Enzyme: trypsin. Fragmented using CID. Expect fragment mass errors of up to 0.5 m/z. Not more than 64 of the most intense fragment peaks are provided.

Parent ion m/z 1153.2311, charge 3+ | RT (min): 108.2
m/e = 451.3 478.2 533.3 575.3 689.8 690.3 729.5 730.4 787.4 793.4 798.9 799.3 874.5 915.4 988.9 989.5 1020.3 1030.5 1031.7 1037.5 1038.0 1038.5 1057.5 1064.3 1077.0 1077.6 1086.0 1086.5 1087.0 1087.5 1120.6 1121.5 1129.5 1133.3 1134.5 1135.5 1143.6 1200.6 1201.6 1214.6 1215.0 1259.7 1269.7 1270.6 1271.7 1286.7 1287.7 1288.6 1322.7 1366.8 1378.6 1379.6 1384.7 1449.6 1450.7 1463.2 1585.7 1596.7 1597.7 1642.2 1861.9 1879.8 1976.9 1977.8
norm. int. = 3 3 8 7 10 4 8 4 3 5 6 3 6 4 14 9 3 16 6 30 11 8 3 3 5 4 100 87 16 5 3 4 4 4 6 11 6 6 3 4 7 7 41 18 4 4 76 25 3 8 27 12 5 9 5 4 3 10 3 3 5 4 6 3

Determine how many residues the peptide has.
Peptide length = 29 residues.

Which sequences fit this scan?
(tmtpro)-VEPVGEDLGSPPPPADFAPEDYSSFQHIR
Conf.: 0.99

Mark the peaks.
787.4: y(6), 874.5: y(7), 1037.5: y(8), 1378.6: y(11), 689.8: y(11)(2+), 1449.6: y(12), 1596.7: y(13), 798.9: y(13)(2+), 1879.8: y(16), 1976.9: y(17), 988.9: y(17)(2+), 1038.0: y(18)(2+), 1086.0: y(19)(2+), 1129.5: y(20)(2+), 1214.6: y(22)(2+), 1463.2: y(27)(2+), 533.3: b(2), 729.5: b(4), 915.4: b(6), 1030.5: b(7), 1143.6: b(8), 1200.6: b(9), 1287.7: b(10), 1384.7: b(11), 1585.7: b(27)(2+), 1642.2: b(28)(2+), 1134.5: y(9)-H2O, 1135.5: y(9)-NH3, 1077.0: y(19)-H2O(2+), 1120.6: y(20)-H2O(2+), 1269.7: b(10)-H2O, 1366.8: b(11)-H2O, 1259.7: a(10), 730.4: b(4) isotope, 1201.6: b(9) isotope, 1270.6: b(10)-H2O isotope, 1288.6: b(10) isotope, 1450.7: y(12) isotope, 1597.7: y(13) isotope, 1977.8: y(17) isotope

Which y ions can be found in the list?
y6, y7, y8, y11, y12, y13, y16, y17, y18, y19, y20, y22 and y27.

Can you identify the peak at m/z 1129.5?
m/z 1129.5 corresponds to y(20)(2+), i.e. the last 20 residues (SPPPPADFAPEDYSSFQHIR), charge 2+.

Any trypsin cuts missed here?
Zero missed sites.

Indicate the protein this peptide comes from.
Nuclear factor of activated T-cells, cytoplasmic 1 (NFATC1, O95644), residues 350 to 378.